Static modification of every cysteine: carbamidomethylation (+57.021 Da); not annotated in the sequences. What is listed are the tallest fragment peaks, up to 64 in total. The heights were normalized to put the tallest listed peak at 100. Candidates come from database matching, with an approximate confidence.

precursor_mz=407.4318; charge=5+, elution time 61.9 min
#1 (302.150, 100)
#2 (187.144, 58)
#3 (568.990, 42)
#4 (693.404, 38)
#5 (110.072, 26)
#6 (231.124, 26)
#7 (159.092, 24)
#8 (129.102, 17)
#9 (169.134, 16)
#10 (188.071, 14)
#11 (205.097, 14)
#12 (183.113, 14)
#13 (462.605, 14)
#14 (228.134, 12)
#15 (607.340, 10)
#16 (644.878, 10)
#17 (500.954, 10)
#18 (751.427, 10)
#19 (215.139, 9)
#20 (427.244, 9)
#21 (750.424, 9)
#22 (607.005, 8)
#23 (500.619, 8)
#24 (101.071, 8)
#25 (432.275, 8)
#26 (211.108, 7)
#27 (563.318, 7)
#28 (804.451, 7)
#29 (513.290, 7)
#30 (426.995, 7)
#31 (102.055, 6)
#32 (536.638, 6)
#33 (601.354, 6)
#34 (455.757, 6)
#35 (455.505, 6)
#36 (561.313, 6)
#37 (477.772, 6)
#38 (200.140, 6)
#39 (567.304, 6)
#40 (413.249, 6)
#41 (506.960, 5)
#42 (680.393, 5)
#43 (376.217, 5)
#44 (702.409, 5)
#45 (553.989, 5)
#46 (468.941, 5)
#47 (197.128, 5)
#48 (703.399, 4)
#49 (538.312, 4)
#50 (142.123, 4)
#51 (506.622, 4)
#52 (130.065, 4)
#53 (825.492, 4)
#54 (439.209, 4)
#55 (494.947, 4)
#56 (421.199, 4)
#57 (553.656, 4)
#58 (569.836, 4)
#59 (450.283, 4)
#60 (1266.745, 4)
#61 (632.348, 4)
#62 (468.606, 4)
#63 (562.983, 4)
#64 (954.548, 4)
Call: TINPAKRITASEALKHPW
Certainty: 0.45
Close rivals: TINPSKRITAAEALKHPW (0.40)
Fragment assignments (top candidate):
imm(E)	102.055
imm(H)	110.072
imm(W)	159.092
a2	187.144
b2-H2O	197.128
AK internal	200.140
y1	205.097
b2	215.139
IN internal	228.134
y2	302.150
y6^2	376.217
y3-H2O	421.199
y3	439.209
ALKH internal	450.283
y14^3	536.638
y4	567.304
y15^3	568.990
y16^3	607.005
y16^3+i	607.340
y5	680.393
y6	751.427
y14^2	804.451

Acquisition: The analysed material came from Homo sapiens. The protease used was chymotrypsin. Instrument: Q Exactive Plus, HCD.